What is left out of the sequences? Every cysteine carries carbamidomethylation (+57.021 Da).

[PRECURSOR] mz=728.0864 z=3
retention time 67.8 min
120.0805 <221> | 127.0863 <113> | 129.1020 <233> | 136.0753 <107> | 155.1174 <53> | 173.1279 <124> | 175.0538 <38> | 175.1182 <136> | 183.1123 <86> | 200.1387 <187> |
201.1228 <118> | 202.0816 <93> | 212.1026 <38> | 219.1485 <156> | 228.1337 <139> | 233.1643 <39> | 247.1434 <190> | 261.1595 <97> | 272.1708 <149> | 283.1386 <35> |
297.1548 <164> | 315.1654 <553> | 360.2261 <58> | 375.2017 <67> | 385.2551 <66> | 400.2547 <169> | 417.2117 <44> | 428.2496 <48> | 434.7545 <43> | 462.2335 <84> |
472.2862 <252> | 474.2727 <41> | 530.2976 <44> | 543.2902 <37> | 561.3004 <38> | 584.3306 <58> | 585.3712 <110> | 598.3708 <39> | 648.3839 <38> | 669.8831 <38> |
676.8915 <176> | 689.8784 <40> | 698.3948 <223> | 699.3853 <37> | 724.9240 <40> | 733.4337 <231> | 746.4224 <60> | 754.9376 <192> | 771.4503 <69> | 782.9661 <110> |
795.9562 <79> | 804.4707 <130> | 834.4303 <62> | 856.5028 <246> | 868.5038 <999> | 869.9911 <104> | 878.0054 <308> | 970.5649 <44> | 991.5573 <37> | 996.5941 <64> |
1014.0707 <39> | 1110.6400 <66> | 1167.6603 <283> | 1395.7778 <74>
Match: LSNIFVIGK[+43.0058]GNKPWISLPR, firm, 99%
Modified residues: carbamylation on K9; Molecular formula: C102H164N28O25; Matched intensity: 73%; Residues the ladder does not order: L1-S2
Peak annotations:
y1: 175.1182
y2: 272.1708
y3: 385.2551
y4: 472.2862
y5: 585.3712
y6: 771.4503
y7: 868.5038
y7²⁺: 434.7545
y8: 996.5941
y9: 1110.6400
y10: 1167.6603
y10²⁺: 584.3306
y11²⁺: 669.8831
y12: 1395.7778
y12²⁺: 698.3948
y13²⁺: 754.9376
y14²⁺: 804.4707
y15²⁺: 878.0054
b2: 201.1228
b3: 315.1654
b4: 428.2496
y4-NH3²⁺: 228.1337
y12-NH3²⁺: 689.8784
y13-NH3²⁺: 746.4224
y14-NH3²⁺: 795.9562
b2-H2O: 183.1123
b3-H2O: 297.1548
a2: 173.1279
a4: 400.2547
int. SN: 202.0816
int. FV-CO: 219.1485
int. IF-CO: 233.1643
int. FV: 247.1434
int. IF: 261.1595
int. IFV: 360.2261
int. NIF: 375.2017
int. SNIF: 462.2335
int. NIFV: 474.2727
immonium F: 120.0805

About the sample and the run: Material from Homo sapiens was analysed. Sample conditions: clinical group: histologically normal; time: adult; material: CD4+ T cells; extract: SDS-PAGE gel protein fractionation; method: gel fractionation, LTQ Orbitrap Velos; fraction: 05. Digest: trypsin. Fragmentation technique: HCD.